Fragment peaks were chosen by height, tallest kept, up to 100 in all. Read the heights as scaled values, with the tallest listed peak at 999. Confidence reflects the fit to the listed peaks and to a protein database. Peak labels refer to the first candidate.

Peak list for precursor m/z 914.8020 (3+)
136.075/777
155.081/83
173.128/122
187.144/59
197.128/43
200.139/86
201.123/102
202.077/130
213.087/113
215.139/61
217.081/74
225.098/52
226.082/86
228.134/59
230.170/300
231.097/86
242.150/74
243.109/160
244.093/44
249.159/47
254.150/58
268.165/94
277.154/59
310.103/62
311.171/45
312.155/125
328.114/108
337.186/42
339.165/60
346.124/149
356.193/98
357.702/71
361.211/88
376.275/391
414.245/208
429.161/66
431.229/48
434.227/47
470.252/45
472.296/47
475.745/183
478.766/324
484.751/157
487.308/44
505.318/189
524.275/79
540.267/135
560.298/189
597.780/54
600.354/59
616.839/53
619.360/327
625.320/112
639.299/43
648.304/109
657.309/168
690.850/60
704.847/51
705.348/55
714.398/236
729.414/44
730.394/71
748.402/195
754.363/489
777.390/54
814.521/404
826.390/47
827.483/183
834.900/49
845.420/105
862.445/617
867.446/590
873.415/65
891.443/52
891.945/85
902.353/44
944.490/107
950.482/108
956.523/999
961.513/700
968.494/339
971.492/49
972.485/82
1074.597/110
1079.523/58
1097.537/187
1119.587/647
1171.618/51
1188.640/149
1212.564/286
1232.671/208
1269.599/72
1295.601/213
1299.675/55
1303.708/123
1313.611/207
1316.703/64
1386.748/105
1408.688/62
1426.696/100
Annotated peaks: 376.28: y1; 505.32: y2; 619.36: y3; 748.40: y4; 862.45: y5; 961.51: y6; 1074.60: y7; 1188.64: y8; 1316.70: y9; 361.21: b1; 524.28: b2; 625.32: b3; 754.36: b4; 867.45: b5; 968.49: b6; 1097.54: b7; 1212.56: b8; 1313.61: b9; 1426.70: b10; 487.31: y2-H2O; 730.39: y4-H2O; 845.42: y5-NH3; 944.49: y6-NH3; 1171.62: y8-NH3; 1299.68: y9-NH3; 950.48: b6-H2O; 1079.52: b7-H2O; 1295.60: b9-H2O; 1408.69: b10-H2O; 187.14: internal LT-CO; 197.13: internal LT-H2O; 200.14: internal NI-CO; 213.09: internal TE-H2O; 215.14: internal LT; 217.08: internal DT; 226.08: internal NE-H2O; 228.13: internal NI; 231.10: internal TE; 242.15: internal LQ; 243.11: internal QN; 244.09: internal NE; 328.11: internal TED-H2O; 346.12: internal TED; 356.19: internal LQN; 136.08: imm Y; 230.17: whole tag
Call: [TMT6plex]-MYTELTEDTLQNIVNENEK[TMT6plex]
Conf.: confident
Modifications: a TMT 6/10/11-plex tag on the N-terminus and a TMT 6/10/11-plex tag on K19
Molecular formula: C112[13C]8H194N26[15N]2O42S
Theoretical neutral mass: 2741.3835 Da
Share of listed intensity explained: 55%
Cleavages seen: 18 of 18
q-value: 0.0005
Observed mass: 2741.384 Da

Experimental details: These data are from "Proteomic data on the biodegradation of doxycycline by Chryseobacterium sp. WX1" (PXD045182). In terms of species, the sample is from Chryseobacterium sp. P567. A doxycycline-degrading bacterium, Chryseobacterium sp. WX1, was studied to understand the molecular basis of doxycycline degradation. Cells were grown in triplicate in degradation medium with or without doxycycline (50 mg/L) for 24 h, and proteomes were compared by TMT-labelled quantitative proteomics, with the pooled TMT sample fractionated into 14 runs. Sample details: strain: WX1; material: cells; time: 24 h; medium: doxycycline degradation medium. Cleavage enzyme: trypsin. The measurements used Orbitrap Exploris 480 as the mass spectrometer and HCD for fragmentation.